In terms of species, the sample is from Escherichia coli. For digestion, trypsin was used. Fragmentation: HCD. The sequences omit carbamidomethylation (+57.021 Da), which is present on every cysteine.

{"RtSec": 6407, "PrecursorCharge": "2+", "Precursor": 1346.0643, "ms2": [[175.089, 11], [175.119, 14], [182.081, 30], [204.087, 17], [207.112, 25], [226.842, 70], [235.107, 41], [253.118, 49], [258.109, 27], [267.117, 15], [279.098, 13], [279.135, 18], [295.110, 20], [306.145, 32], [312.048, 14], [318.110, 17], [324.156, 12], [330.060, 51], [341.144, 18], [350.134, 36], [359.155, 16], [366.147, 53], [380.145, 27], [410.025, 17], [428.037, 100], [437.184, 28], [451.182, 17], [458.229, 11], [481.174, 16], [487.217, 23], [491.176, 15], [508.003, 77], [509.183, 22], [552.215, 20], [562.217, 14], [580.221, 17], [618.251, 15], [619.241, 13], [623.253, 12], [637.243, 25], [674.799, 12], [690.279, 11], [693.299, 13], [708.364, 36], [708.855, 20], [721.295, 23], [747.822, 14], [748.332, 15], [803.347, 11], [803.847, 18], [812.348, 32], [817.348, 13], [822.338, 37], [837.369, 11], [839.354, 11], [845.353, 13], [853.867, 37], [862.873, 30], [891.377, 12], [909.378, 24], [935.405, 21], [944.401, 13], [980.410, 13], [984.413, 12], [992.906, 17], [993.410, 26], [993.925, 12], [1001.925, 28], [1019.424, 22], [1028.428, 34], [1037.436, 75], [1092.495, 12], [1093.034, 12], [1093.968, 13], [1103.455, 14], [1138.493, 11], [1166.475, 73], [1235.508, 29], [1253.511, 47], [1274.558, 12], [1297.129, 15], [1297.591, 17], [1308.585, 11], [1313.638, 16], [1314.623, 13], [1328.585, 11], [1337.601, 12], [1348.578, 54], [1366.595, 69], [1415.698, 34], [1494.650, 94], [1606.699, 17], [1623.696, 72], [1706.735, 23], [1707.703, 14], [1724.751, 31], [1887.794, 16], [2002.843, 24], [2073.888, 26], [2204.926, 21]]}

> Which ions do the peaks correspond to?
182.081 is y1 | 253.118 is y2 | 324.156 is y3 | 487.217 is y4 | 618.251 is y5 | 350.134 is b3 | 721.295 is b6 | 822.338 is b7 | 909.378 is b8 | 1037.436 is b9 | 1166.475 is b10 | 1253.511 is b11 | 1366.595 is b12 | 1494.650 is b13 | 747.822 is b13++ | 1623.696 is b14 | 812.348 is b14++ | 1724.751 is b15 | 862.873 is b15++ | 1887.794 is b16 | 944.401 is b16++ | 2002.843 is b17 | 1001.925 is b17++ | 2073.888 is b18 | 2204.926 is b19 | 235.107 is y2-H2O | 306.145 is y3-H2O | 891.377 is b8-H2O | 1019.424 is b9-H2O | 1235.508 is b11-H2O | 1348.578 is b12-H2O | 674.799 is b12-H2O++ | 803.347 is b14-H2O++ | 803.847 is b14-NH3++ | 1706.735 is b15-H2O | 1707.703 is b15-NH3 | 853.867 is b15-H2O++ | 935.405 is b16-H2O++ | 992.906 is b17-H2O++ | 993.410 is b17-NH3++ | 1028.428 is b18-H2O++ | 1093.968 is b19-H2O++ | 693.299 is a6 | 258.109 is int QE | 267.117 is int MY-CO | 279.098 is int YD | 295.110 is int MY | 318.110 is int DAM | 341.144 is int QET-H2O | 359.155 is int QET | 366.147 is int AMY | 380.145 is int TYD | 437.184 is int AMYA | 451.182 is int TYDA | 481.174 is int YDAM

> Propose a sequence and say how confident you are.
DAYSFHTSQESLQETYDAMYAAY - 0.99